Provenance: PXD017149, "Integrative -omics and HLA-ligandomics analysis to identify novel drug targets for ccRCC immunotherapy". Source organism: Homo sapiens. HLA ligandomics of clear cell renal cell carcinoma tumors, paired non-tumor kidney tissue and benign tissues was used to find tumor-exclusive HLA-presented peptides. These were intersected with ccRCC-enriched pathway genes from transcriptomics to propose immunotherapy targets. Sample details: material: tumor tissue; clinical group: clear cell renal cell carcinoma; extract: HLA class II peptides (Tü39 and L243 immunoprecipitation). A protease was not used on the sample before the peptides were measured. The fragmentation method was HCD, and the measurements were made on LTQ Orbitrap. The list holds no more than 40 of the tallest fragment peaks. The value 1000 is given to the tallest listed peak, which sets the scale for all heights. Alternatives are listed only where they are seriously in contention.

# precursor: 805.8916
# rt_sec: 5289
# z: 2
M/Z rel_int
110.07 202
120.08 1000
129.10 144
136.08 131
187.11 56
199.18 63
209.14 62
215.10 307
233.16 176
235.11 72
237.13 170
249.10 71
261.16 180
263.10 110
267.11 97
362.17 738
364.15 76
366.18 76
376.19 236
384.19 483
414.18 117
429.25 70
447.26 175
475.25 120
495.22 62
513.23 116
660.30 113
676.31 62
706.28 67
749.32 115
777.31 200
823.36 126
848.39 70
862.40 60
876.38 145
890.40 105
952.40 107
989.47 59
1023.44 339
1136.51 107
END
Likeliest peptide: VDFLIAEYFEHVE - 99%
Elemental formula: C77H107N15O23; Monoisotopic mass: 1609.7664 Da; Share of listed intensity explained: 83%; Backbone bonds with an ion: 9 of 12; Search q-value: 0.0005; Neutral mass: 1609.769 Da; Residues the ladder does not order: V1-D2, H11-E13
What each peak is:
110.07 imm(H)
120.08 imm(F)
136.08 imm(Y)
187.11 a2
209.14 internal HV-CO
215.10 b2
233.16 internal FL-CO
235.11 internal DF-CO
237.13 internal HV
249.10 internal EH-H2O
261.16 internal FL
263.10 internal DF
267.11 internal EH
362.17 b3
364.15 internal AEY
366.18 y3-H2O
376.19 internal DFL
384.19 y3
414.18 internal FEH
447.26 a4
475.25 b4
495.22 y4-H2O
513.23 y4
660.30 y5
823.36 y6
952.40 y7
1023.44 y8
1136.51 y9